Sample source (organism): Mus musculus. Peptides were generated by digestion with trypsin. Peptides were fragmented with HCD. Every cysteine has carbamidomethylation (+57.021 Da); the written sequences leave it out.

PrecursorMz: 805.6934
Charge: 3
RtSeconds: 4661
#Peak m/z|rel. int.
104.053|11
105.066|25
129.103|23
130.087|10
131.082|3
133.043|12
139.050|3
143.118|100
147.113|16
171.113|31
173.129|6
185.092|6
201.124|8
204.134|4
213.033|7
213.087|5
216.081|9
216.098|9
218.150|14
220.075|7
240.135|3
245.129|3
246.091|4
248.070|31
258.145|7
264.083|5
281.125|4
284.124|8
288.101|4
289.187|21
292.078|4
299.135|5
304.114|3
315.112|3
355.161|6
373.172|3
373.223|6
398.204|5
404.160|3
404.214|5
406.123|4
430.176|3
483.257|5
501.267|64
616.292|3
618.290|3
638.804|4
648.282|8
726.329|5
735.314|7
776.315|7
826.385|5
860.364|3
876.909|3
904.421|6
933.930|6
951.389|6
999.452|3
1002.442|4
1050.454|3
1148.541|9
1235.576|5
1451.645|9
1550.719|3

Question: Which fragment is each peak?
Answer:
* 147.113 = y1 +K
* 218.150 = y2 +A
* 289.187 = y3 +A
* 404.214 = y4 +D
* 501.267 = y5 +P
* 616.292 = y6 +D
* 904.421 = y8 +KC
* 1148.541 = y10 +PF
* 1235.576 = y11 +S
* 618.290 = y11²⁺
* 1451.645 = y13 +SE
* 726.329 = y13²⁺
* 1550.719 = y14 +V
* 826.385 = y15²⁺ +T
* 876.909 = y16²⁺ +T
* 933.930 = y17²⁺ +N
* 999.452 = y18²⁺ +M
* 171.113 = b2 +GI
* 258.145 = b3 +S
* 129.103 = y1-H2O
* 130.087 = y1-NH3
* 201.124 = y2-NH3
* 483.257 = y5-H2O
* 240.135 = b3-H2O
* 143.118 = a2
* 185.092 = internal SP
* 213.087 = internal DP
* 216.098 = internal NT
* 220.075 = internal SC-CO
* 245.129 = internal PF
* 246.091 = internal MN
* 248.070 = internal SC
* 264.083 = internal CM-CO
* 284.124 = internal PDA
* 292.078 = internal CM
* 304.114 = internal SES
* 355.161 = internal PDAA
* 373.223 = internal PFK
* 404.160 = internal KCD
* 406.123 = internal CMN
* 648.282 = internal PFKCD
* 104.053 = imm(M)
* 133.043 = imm(C(cam))

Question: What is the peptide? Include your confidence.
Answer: GISCMNTTVSESPFKCDPDAAK, 99%

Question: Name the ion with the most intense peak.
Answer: Ion a2 is the peak at m/z 143.118: the first 2 residues (GI), charge 1+, minus CO.